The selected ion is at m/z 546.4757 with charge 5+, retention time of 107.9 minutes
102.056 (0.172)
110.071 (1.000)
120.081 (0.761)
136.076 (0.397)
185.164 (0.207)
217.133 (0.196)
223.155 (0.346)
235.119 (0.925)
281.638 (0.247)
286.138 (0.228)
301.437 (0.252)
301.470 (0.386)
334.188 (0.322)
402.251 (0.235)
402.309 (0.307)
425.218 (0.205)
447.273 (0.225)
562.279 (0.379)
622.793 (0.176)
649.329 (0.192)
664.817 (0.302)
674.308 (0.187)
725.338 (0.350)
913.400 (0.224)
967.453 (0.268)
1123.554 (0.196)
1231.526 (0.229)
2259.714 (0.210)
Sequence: VPHIPFGSSVHIEPYTELYHYSR
Conf.: fairly high
Modified residues: none | Calculated monoisotopic mass: 2727.3445 Da | Error: -0.9 ppm | Intensity explained: 61% | Cleavages seen: 7 of 22 | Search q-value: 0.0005 | Precursor neutral mass: 2727.342 Da
Annotation:
102.056 (0.172) = immonium E
110.071 (1.000) = immonium H
120.081 (0.761) = immonium F
136.076 (0.397) = immonium Y
185.164 (0.207) = unknown
217.133 (0.196) = unknown
223.155 (0.346) = unknown
235.119 (0.925) = internal PH
281.638 (0.247) = y4^2+
286.138 (0.228) = unknown
301.437 (0.252) = unknown
301.470 (0.386) = unknown
334.188 (0.322) = b3
402.251 (0.235) = unknown
402.309 (0.307) = unknown
425.218 (0.205) = y3
447.273 (0.225) = b4
562.279 (0.379) = y4
622.793 (0.176) = unknown
649.329 (0.192) = unknown
664.817 (0.302) = y10^2+
674.308 (0.187) = unknown
725.338 (0.350) = y5
913.400 (0.224) = unknown
967.453 (0.268) = y7
1123.554 (0.196) = unknown
1231.526 (0.229) = unknown
2259.714 (0.210) = unknown

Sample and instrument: Source species: Sus scrofa domesticus. Digest: trypsin. Fragmentation was carried out by HCD, with Q Exactive HF as the instrument.